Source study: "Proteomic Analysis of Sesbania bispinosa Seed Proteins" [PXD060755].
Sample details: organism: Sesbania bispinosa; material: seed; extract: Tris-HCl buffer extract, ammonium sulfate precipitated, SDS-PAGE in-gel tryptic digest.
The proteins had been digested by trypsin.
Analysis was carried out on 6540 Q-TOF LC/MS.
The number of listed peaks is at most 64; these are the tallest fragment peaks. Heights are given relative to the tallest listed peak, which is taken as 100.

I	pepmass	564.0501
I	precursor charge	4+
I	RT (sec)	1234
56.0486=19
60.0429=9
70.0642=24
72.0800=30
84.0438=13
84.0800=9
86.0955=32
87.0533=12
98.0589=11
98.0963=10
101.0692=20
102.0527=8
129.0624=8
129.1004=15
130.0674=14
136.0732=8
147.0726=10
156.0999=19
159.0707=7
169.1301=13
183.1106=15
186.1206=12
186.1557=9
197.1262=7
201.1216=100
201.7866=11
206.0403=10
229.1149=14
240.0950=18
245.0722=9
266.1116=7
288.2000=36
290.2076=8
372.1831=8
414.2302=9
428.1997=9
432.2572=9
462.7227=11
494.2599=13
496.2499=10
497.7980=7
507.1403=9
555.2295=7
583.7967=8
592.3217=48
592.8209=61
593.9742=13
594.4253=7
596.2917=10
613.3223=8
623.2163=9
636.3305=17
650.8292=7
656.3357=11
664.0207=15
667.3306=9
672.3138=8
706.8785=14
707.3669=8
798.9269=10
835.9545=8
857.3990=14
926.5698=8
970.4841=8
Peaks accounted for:
y2: 288.2000
y8^2+: 494.2599
y10^2+: 592.3217
y14^2+: 798.9269
b2: 229.1149
b6: 656.3357
b11^2+: 583.7967
y7-17: 857.3990
y8-17: 970.4841
a2: 201.1216
int GKLD: 414.2302
imm. P: 70.0642
imm. V: 72.0800
imm. E-18: 84.0438
imm. K-17: 84.0800
imm. L/I: 86.0955
imm. Q: 101.0692
imm. E: 102.0527
y10^2+ isotope: 592.8209
Candidate peptides:
1. DLVEQAGKLDPVIGRDEEIR isolated at M+1 (80%)
2. other (20%)